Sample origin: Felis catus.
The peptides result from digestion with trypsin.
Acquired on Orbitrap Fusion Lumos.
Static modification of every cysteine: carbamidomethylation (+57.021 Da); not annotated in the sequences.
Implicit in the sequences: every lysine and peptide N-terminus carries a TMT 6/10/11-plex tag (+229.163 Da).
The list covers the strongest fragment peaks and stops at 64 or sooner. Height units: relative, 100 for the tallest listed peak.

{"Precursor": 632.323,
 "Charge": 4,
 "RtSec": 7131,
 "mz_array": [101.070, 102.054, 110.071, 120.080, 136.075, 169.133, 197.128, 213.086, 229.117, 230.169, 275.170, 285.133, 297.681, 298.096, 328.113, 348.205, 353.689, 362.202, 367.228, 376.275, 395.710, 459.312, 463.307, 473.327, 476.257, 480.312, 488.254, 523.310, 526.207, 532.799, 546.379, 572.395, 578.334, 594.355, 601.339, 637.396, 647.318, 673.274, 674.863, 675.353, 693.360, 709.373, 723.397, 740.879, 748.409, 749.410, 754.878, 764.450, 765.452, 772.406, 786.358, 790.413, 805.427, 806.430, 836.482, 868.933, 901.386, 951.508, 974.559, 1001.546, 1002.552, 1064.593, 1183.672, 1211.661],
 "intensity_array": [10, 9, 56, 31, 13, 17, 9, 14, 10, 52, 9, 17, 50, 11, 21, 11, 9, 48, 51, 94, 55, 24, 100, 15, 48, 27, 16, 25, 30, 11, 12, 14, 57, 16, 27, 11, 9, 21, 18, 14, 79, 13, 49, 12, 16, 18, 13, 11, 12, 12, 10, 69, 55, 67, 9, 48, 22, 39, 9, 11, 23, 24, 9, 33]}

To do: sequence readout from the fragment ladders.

The 4+ precursor ion, m/z 632.323, has neutral mass 2525.263 Da.

The y series goes from the C-terminus, and its starting value is water plus a proton (19.018):
y1 376.275: +357.257 = K(+229.16)
y2 463.307: +87.032 = S
y3 578.334: +115.027 = D
y4 693.360: +115.026 = perhaps D
y5 790.413: +97.053 = P
Final y -> MH+: 1735.86 = residues left unassigned

b ladder as read from the N-terminus, with a proton (1.007) as the base:
b1 367.228: +366.221 = H with the terminal +229.16
b2 480.312: +113.084 = L/I
b3 594.355: +114.043 = N
b4 723.397: +129.042 = E
b5 836.482: +113.085 = L/I
b6 951.508: +115.026 = D
b7 1064.593: +113.085 = L/I
b8 1211.661: +147.068 = F

The complement of y 790.413 lies 525.20 from b 1211.661: residues left unassigned

The steps fix HLNELDLF<525.20>P<115.026>DSK, where a mass stands for residues that they leave open. L stands for leucine or isoleucine, which have the same mass.

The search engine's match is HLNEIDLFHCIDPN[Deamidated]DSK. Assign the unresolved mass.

525.20 Da is HC[Carbamidomethyl]ID, whose residues add up to 525.201.
115.026 Da is N[Deamidated], whose residues add up to 115.027.
Calculated mass 2525.263 Da; observed 2525.263 Da.

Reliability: high
Explained peaks: E immonium (102.054), H immonium (110.071), F immonium (120.080), int(DP) (213.086), int(ID) (229.117), tag ion (230.169), int(FH) (285.133), b3 2+ (297.681), int(HC) (298.096), int(DPN[Deamidated]) (328.113), b4-NH3 2+ (353.689), b4 2+ (362.202), b1 (367.228), y1 (376.275), y5 2+ (395.710), y2 (463.307), b6 2+ (476.257), b2 (480.312), int(HCID) (526.207), b7 2+ (532.799), y3 (578.334), b3 (594.355), b9 2+ (674.863), y4-H2O (675.353), y4 (693.360), b4 (723.397), b10 2+ (754.878), y5-H2O (772.406), y5 (790.413), b5 (836.482), b12 2+ (868.933), b6 (951.508), b7 (1064.593), a8 (1183.672), b8 (1211.661)